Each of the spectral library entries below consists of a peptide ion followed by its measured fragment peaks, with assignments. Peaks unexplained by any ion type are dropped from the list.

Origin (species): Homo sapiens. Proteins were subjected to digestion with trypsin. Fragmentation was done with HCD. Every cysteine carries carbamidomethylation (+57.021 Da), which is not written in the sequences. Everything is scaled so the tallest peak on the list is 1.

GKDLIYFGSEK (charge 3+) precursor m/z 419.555
120.081:0.775 imm F
129.102:0.390 y_1-H2O
130.086:0.164 y_1-NH3
136.076:1.000 imm Y
147.113:0.324 y_1
186.123:0.083 b_2
201.124:0.163 int DL-CO
229.118:0.105 int DL
258.145:0.133 y_2-H2O
276.156:0.085 y_2
283.143:0.186 b_3-H2O
301.149:0.136 b_3
342.202:0.079 int DLI
363.187:0.093 y_3
414.234:0.318 b_4
499.326:0.114 a_5
527.320:0.224 b_5
567.277:0.643 y_5
690.379:0.111 b_6
730.339:0.271 y_6
Confidence: confident

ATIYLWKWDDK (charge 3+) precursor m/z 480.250
129.103:0.829 y_1-H2O
130.087:0.143 y_1-NH3
136.076:0.498 imm Y
145.098:0.551 a_2
147.113:0.273 y_1
159.092:0.190 imm W
173.093:0.341 b_2
249.161:0.789 int IY-CO
262.141:1.000 y_2
268.166:0.128 b_3-H2O
277.156:0.518 int IY
315.183:0.141 int WK
563.247:0.338 y_4
633.830:0.136 y_9++
691.345:0.214 y_5
877.424:0.409 y_6
990.507:0.241 y_7
1153.575:0.109 y_8
Confidence: confident

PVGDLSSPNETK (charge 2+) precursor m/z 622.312
147.113:0.069 y_1
169.133:0.766 a_2
197.128:0.273 b_2
201.124:0.030 int LS
248.161:0.091 y_2
254.150:0.094 b_3
341.146:0.035 int PNE
369.177:0.275 b_4
454.268:0.033 a_5
482.265:0.036 b_5
588.298:0.298 y_5
638.312:0.027 b_7-H2O
675.331:0.146 y_6
744.349:0.023 y_7-H2O
762.362:0.353 y_7
875.441:0.202 y_8
990.478:0.088 y_9
996.451:0.025 b_10
1047.494:1.000 y_10
1146.559:0.237 y_11
Confidence: confident

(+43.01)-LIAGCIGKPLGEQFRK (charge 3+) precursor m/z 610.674
120.081:0.182 imm F
129.102:0.884 a_1
130.086:0.098 y_1-NH3
147.113:0.162 y_1
157.097:0.319 b_1
186.124:0.174 int GK
218.059:0.167 int GC
270.181:0.248 b_2
289.097:0.278 int AGC
432.234:0.072 int QFR
487.776:0.139 y_8++
580.335:0.149 y_10++
636.874:0.105 y_11++
745.400:0.185 y_13++
764.407:0.151 y_6
780.920:0.623 y_14++
837.462:0.198 y_15++
877.490:0.080 y_7
956.526:0.091 y_8-H2O
974.542:1.000 y_8
1159.660:0.206 y_10
Confidence: confident